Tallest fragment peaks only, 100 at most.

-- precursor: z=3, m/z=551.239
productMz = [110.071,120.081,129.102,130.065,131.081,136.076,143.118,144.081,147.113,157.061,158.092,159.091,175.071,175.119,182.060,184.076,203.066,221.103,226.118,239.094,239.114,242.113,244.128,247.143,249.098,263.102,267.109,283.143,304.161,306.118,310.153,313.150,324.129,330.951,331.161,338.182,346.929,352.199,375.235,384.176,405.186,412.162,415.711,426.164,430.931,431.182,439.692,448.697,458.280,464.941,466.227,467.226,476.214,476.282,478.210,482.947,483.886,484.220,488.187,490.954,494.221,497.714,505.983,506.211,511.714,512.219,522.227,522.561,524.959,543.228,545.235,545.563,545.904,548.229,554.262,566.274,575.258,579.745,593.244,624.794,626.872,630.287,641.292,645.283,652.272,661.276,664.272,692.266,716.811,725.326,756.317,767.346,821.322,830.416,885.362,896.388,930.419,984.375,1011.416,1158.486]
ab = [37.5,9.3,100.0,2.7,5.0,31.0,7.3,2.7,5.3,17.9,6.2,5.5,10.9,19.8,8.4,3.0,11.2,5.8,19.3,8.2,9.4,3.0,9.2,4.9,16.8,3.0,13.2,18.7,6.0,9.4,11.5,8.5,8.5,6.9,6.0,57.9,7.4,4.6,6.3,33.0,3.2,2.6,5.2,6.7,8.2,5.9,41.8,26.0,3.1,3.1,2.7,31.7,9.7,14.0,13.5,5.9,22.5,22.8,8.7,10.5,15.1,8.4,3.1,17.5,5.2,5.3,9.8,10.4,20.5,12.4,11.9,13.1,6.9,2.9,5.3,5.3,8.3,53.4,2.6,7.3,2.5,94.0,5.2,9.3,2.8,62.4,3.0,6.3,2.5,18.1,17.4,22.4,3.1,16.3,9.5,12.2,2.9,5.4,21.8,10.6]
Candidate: SDKYFDEHYEYR (99%)
Molecular formula: C75H98N18O25; Theoretical neutral mass: 1650.6951 Da; Cleavages seen: 11 of 11; Source protein: Cyclin-dependent kinases regulatory subunit 2 (CKS2, P33552); Protein positions: 9-20
Matched peaks: 110.071 Imm-H, 120.081 Imm-F, 136.076 Imm-Y, 158.092 y1-NH3, 175.071 a2, 175.119 y1, 203.066 b2, 239.114 internal EH-CO, 244.128 internal DK, 249.098 internal EH-H2O, 263.102 internal FD, 267.109 internal EH, 313.150 b3-H2O, 331.161 b3, 338.182 y2, 384.176 y5++, 426.164 internal YFD, 439.692 y6-H2O++, 448.697 y6++, 466.227 a4, 467.226 y3, 476.214 b4-H2O, 483.886 y10+++, 484.220 y10+++ M+1, 494.221 b4, 506.211 y7++, 511.714 b8++, 512.219 b8++ M+1, 522.227 y11+++, 522.561 y11+++ M+1, 545.235 p-H2O+++, 545.563 p-NH3+++, 554.262 internal DKYF, 579.745 y8++, 593.244 b9++, 630.287 y4, 641.292 b5, 652.272 y9-H2O++, 661.276 y9++, 716.811 y10-NH3++, 725.326 y10++, 756.317 b6, 767.346 y5, 885.362 b7, 896.388 y6, 1011.416 y7, 1158.486 y8

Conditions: Species of origin: Homo sapiens. Fragmentation was done with HCD.